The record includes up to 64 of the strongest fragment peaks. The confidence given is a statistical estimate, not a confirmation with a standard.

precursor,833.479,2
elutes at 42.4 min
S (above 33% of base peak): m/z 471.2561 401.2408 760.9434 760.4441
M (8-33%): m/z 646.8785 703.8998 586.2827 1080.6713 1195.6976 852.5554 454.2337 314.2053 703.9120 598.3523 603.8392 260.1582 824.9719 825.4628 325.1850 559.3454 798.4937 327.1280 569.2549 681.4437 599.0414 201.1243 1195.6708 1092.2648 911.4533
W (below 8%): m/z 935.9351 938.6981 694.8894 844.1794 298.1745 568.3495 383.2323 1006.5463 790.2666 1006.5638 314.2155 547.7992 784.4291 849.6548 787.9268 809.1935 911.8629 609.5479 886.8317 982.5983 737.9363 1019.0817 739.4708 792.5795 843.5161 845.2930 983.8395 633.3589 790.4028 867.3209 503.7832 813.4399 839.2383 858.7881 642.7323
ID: SLLSPLKLEVDPNIQ
Confidence: 0.99
Next best: -
PTMs: none | Elemental formula: C75H128N18O24 | Share of listed intensity explained: 62% | Cleavages seen: 10 of 14 | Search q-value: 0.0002 | Protein match: Keratin, type II cytoskeletal 8 (Krt8, P11679) | Observed mass: 1664.943 Da
Peak assignments: y2 (260.1582), y4 (471.2561), y5 (586.2827), y11++ (633.3589), b2 (201.1243), b3 (314.2053), b4 (401.2408), b7 (739.4708), b8 (852.5554), b10 (1080.6713), b11 (1195.6976), b11++ (598.3523), b12++ (646.8785), b13++ (703.8998), b14++ (760.4441), y4-NH3 (454.2337), y5-NH3 (569.2549), b4-H2O (383.2323), b13-H2O++ (694.8894), parent-NH3++ (824.9719), int LSP (298.1745), int PNI (325.1850), int DPN (327.1280), b14++ isotope (760.9434)

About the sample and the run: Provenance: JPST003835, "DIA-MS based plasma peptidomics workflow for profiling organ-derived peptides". Biological source: Mus musculus. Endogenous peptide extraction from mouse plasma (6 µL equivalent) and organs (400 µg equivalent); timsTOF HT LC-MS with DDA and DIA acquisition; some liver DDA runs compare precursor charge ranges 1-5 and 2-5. Recorded for this sample: material: pancreas; extract: endogenous peptide extract. Note that the peptides were measured with no protease digestion. Spectra from timsTOF HT.